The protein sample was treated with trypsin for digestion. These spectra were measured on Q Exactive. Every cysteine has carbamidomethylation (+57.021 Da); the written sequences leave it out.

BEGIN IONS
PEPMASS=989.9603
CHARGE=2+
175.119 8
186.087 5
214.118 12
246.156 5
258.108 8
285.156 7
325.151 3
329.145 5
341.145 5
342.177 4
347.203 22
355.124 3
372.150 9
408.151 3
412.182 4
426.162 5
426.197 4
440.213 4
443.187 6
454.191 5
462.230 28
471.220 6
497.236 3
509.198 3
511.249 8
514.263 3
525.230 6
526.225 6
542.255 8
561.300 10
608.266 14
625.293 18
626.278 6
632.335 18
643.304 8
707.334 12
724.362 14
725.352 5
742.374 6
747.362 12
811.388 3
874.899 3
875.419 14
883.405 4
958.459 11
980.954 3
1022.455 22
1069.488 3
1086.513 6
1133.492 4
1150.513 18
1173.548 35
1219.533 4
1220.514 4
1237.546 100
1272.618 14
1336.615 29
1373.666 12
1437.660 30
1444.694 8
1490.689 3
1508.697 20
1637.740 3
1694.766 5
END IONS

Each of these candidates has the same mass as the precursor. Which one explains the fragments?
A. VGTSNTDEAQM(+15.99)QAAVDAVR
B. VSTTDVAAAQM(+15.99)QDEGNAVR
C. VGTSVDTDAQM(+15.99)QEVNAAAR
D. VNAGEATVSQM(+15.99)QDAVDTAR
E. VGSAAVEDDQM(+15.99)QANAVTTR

The peptide is VNAGEATVSQM(+15.99)QDAVDTAR (D).

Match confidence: 98%
Identified fragments:
175.119  y1
186.087  internal NA
214.118  b2
246.156  y2
258.108  internal AGE
285.156  b3
325.151  b4-NH3
329.145  internal AGEA
342.177  b4
347.203  y3
372.150  internal NAGE
454.191  b5-NH3
462.230  y4
471.220  b5
514.263  a6
525.230  b6-NH3
542.255  b6
561.300  y5
625.293  b7-H2O
626.278  b7-NH3
632.335  y6
643.304  b7
724.362  b8-H2O
725.352  b8-NH3
742.374  b8
747.362  y7
811.388  b9-H2O
875.419  y8
883.405  y17++
958.459  y9-CH4SO
980.954  p-H2O++
1022.455  y9
1086.513  y10-CH4SO
1133.492  y10-NH3
1150.513  y10
1173.548  y11-CH4SO
1219.533  y11-H2O
1220.514  y11-NH3
1237.546  y11
1272.618  y12-CH4SO
1336.615  y12
1373.666  y13-CH4SO
1437.660  y13
1444.694  y14-CH4SO
1490.689  y14-H2O
1508.697  y14
1637.740  y15
1694.766  y16